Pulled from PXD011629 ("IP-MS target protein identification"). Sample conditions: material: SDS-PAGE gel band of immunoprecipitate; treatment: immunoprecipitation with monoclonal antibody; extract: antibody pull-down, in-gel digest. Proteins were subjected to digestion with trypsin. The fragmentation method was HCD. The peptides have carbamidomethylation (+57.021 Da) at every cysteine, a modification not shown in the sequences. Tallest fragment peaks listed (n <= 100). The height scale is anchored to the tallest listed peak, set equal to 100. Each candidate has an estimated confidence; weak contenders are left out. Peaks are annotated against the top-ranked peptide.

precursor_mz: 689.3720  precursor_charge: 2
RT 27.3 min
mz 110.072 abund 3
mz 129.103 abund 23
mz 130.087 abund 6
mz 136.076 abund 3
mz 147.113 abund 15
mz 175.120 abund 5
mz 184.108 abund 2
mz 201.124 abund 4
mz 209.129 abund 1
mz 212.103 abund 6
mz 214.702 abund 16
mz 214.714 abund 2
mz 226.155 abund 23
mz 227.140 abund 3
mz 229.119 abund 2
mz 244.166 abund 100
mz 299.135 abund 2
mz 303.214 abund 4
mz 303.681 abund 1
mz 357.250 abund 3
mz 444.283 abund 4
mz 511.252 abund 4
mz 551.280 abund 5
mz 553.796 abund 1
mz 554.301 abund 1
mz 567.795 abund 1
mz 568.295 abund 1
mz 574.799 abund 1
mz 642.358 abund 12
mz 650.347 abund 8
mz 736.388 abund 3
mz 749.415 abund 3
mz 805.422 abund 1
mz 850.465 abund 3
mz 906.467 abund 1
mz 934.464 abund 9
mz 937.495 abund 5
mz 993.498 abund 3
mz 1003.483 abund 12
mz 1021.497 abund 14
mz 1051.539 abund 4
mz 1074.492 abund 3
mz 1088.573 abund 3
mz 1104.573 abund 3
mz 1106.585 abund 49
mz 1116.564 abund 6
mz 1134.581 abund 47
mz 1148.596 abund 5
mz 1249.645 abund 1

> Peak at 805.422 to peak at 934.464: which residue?
With a residue mass of 129.043, glutamate (E) matches the gap of 129.042.

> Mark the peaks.
147.11 → y(1) +K
244.17 → y(2) +P
357.25 → y(3) +L
444.28 → y(4) +S
736.39 → y(6) +YE
642.36 → b(5)
805.42 → b(6) +Y
934.46 → b(7) +E
1021.50 → b(8) +S
511.25 → b(8)++
1134.58 → b(9) +L
567.80 → b(9)++
129.10 → y(1)-H2O
130.09 → y(1)-NH3
226.16 → y(2)-H2O
227.14 → y(2)-NH3
1003.48 → b(8)-H2O
1116.56 → b(9)-H2O
906.47 → a(7)
993.50 → a(8)
1106.59 → a(9)
201.12 → internal SL
136.08 → imm(Y)
568.30 → b(9)++ isotope

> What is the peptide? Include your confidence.
IKREDYESLPK
Match confidence: 0.98
Competing matches: n/a

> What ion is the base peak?
The identity of the m/z 244.166 peak is y(2): the last 2 residues (PK), charge 1+.

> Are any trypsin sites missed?
2, C-terminal to K2 and R3.

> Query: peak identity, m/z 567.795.
The ion b(9)++ gives the peak at m/z 567.795; it corresponds to the first 9 residues (IKREDYESL), charge 2+.

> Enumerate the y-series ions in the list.
y1, y2, y3, y4 and y6.